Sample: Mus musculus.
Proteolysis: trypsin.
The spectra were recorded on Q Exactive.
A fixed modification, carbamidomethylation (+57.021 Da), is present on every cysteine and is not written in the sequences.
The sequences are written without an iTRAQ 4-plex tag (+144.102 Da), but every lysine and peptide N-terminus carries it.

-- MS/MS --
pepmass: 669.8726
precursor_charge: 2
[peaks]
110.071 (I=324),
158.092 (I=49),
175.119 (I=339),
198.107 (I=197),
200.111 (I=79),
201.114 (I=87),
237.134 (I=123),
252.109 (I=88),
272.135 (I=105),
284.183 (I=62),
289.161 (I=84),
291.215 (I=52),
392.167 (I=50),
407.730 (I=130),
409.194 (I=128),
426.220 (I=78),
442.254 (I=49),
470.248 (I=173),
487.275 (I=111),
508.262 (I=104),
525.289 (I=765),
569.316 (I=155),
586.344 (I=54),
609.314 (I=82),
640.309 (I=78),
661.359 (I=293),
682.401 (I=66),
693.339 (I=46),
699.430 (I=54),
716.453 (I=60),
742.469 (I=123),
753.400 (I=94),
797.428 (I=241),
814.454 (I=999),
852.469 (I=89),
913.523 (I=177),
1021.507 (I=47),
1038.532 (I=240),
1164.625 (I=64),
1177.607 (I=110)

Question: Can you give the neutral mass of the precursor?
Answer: In daltons, 1337.731, from (m/z − 1.00728) × 2.

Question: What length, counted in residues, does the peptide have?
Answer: Number of residues: 10.

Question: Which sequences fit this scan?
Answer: RGEVIDVHNR
Reliability: confident, 99%

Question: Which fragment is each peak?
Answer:
175.119: y1
289.161: y2
426.220: y3
525.289: y4
753.400: y6
852.469: y7
1038.532: y9
487.275: b3
586.344: b4
699.430: b5
814.454: b6
407.730: b6++
913.523: b7
1164.625: b9
158.092: y1-NH3
272.135: y2-NH3
409.194: y3-NH3
508.262: y4-NH3
1021.507: y9-NH3
470.248: b3-NH3
569.316: b4-NH3
682.401: b5-NH3
797.428: b6-NH3
661.359: prec-NH3++
237.134: internal VH
252.109: internal HN
110.071: imm. H

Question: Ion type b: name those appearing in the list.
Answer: b3, b4, b5, b6, b7 and b9.